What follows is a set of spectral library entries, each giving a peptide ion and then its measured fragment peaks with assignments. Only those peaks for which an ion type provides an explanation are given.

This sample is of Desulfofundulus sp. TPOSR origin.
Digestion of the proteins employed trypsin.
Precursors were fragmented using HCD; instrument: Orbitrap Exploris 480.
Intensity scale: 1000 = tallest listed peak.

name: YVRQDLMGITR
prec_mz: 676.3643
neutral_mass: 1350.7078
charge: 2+
mz: [690.401,662.328,175.120,235.145,933.489,1072.561,667.852,963.473,1076.561,136.076,259.141,667.355,1177.619,419.242,906.453,545.300,577.317,805.425,536.784,446.273,775.415,263.141,1048.563,1149.618,276.171,1171.638,158.092,482.239,429.247,112.087]
ab: [1000,836,615,536,529,522,514,353,345,307,291,277,259,243,209,194,193,175,167,161,129,125,121,110,95,77,69,65,64,63]
label: ["y6","b5","y1","a2","y8","y9-NH3","prec-NH3(2+)","b8","b9","immonium Y","y2-NH3","prec-H2O(2+)","b10","b3","b7","y9(2+)","y5","y7","y9-NH3(2+)","y4","b6","b2","a9","a10","y2","y10-NH3","y1-NH3","b8(2+)","y4-NH3","immonium R-NH3"]
Assignment confidence: 99%

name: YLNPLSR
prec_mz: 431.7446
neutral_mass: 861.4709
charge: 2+
mz: [136.076,586.333,249.161,472.291,277.156,175.120,699.417,569.309,236.650]
ab: [1000,954,700,690,247,246,198,115,95]
label: ["immonium Y","y5","a2","y4","b2","y1","y6","y5-NH3","y4(2+)"]
Assignment confidence: 95%

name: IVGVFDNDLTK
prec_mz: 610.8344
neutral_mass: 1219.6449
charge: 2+
mz: [1008.503,185.165,852.413,213.160,270.182,1107.569,705.343,590.316,129.103,951.480,341.256,492.176,120.081,248.162,157.097,361.245,990.493,256.166,834.397,426.710,147.114,343.161,369.249]
ab: [1000,788,497,323,240,148,131,103,98,80,72,51,48,48,42,34,29,26,25,25,23,21,19]
label: ["y9","a2","y7","b2","b3","y10","y6","y5","y1-H2O","y8","a4","int FDND","immonium F","y2","int VG","y3","y9-H2O","int VGV","y7-H2O","y7(2+)","y1","int NDL","b4"]
Assignment confidence: 99%

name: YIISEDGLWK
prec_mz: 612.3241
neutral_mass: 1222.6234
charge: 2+
mz: [249.161,947.487,136.076,834.403,277.156,333.193,503.300,747.373,618.326,102.056,129.103,1060.577,201.126,929.485,159.092,147.114]
ab: [1000,836,682,482,324,169,110,71,70,67,63,62,46,39,37,34]
label: ["a2","y8","immonium Y","y7","b2","y2","y4","y6","y5","immonium E","y1-H2O","y9","int IS","y8-H2O","immonium W","y1"]
Assignment confidence: 99%